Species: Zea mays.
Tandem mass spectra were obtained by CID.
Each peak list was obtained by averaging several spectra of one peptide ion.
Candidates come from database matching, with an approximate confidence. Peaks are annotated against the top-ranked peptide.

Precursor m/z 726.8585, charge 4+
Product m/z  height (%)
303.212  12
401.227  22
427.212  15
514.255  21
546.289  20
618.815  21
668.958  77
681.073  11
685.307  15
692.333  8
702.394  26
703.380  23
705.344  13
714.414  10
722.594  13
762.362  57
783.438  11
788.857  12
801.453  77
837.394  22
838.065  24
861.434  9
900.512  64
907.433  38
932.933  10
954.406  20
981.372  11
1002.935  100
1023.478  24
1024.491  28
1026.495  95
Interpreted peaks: y(2) +KR at 303.212, y(4) +QD at 546.289, y(6) +SE at 762.362, y(7) +V at 861.434, y(8) +Y at 1024.491, y(13)++ at 788.857, y(16)++ +SED at 954.406, y(17)++ +P at 1002.935, y(17)+++ at 668.958, y(22)+++ at 837.394, y(24)+++ +PL at 907.433, b(7) at 702.394, b(8) +V at 801.453, b(8)++ at 401.227, b(9) +V at 900.512, b(8)-H2O at 783.438, prec-NH3++++ at 722.594
Leading candidate: SPPLHGLVVPSEDAHQSEYVSEQDKR
Probability: 90%
Calculated mass: 2903.4050 Da; Backbone bonds with an ion: 12 of 25; Stretches of unproven order: S1-P2, P3-L4, H5-L7, S11-D13, A14-E18, S21-E22, Q23-D24, K25-R26